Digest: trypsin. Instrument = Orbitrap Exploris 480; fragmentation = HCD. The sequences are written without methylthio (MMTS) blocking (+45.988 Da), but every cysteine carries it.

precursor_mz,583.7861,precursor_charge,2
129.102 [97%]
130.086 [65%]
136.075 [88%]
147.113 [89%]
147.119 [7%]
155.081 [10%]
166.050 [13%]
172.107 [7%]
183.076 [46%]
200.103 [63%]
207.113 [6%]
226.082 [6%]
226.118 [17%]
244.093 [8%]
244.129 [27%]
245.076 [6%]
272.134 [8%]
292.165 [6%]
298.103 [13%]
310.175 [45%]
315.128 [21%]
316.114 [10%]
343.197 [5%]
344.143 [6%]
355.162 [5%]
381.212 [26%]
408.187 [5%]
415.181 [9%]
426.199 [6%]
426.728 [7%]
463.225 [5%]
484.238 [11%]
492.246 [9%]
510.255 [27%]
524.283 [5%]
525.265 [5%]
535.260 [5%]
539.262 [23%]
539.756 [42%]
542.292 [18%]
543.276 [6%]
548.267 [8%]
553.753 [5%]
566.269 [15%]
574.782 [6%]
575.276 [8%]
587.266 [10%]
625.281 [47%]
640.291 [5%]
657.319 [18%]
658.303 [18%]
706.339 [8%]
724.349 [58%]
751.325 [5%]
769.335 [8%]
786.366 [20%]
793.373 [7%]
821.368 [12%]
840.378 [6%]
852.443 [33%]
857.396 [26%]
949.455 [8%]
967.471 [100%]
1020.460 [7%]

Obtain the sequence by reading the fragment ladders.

A neutral mass of 1165.558 Da follows from the precursor at m/z 583.7861 with charge 2+.

Reading from the C-terminal end, the y series starts at water plus a proton (19.018):
y1 147.113: +128.095 = K
y2 310.175: +163.062 = Y
y3 381.212: +71.037 = A
y4 510.255: +129.043 = E
y5 625.281: +115.026 = D
y6 724.349: +99.068 = V
y7 852.443: +128.094 = K
y8 967.471: +115.028 = D
MH+ - last y ion: 199.09 = a gap that may be A + Q (this step gives no order)

From the N-terminus, the b series, with one proton (1.007) as its origin:
b2 200.103: +199.096 = a gap that may be A + Q (this step gives no order)
b3 315.128: +115.025 = D
b5 542.292: +227.164 = a gap that may be K + V (this step gives no order)
b6 657.319: +115.027 = D
b7 786.366: +129.047 = E
b8 857.396: +71.030 = A
b9 1020.460: +163.064 = Y
Between the last b ion and the whole peptide (MH+ - H2O): 128.09 = K

Reading, N- to C-terminus: [199.096 Da]DKVDEAYK (unresolved stretches are given as masses).

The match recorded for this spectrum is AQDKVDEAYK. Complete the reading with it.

AQ accounts for the 199.096 gap (calc. 199.096).
Calculated mass 1165.562 Da; observed 1165.558 Da.

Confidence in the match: 99%
Ion assignments:
ion	m/z
y1-H2O	129.102
y1-NH3	130.086
Y immonium	136.075
y1	147.113
a2	172.107
b2-NH3	183.076
b2	200.103
int(QD)	244.093
int(DK)	244.129
int(DE)	245.076
y2-H2O	292.165
b3-NH3	298.103
y2	310.175
b3	315.128
int(DEA)	316.114
int(DKV)	343.197
int(VDE)	344.143
y3	381.212
int(VDEA)	415.181
b4-NH3	426.199
y7(2+)	426.728
y8(2+)	484.238
y4-H2O	492.246
y4	510.255
b5-H2O	524.283
b5-NH3	525.265
y9-H2O(2+)	539.262
y9-NH3(2+)	539.756
b5	542.292
y9(2+)	548.267
precursor-H2O(2+)	574.782
precursor-NH3(2+)	575.276
y5	625.281
b6-NH3	640.291
b6	657.319
y6-H2O	706.339
y6	724.349
b7-NH3	769.335
b7	786.366
b8-NH3	840.378
y7	852.443
b8	857.396
y8-H2O	949.455
y8	967.471
b9	1020.460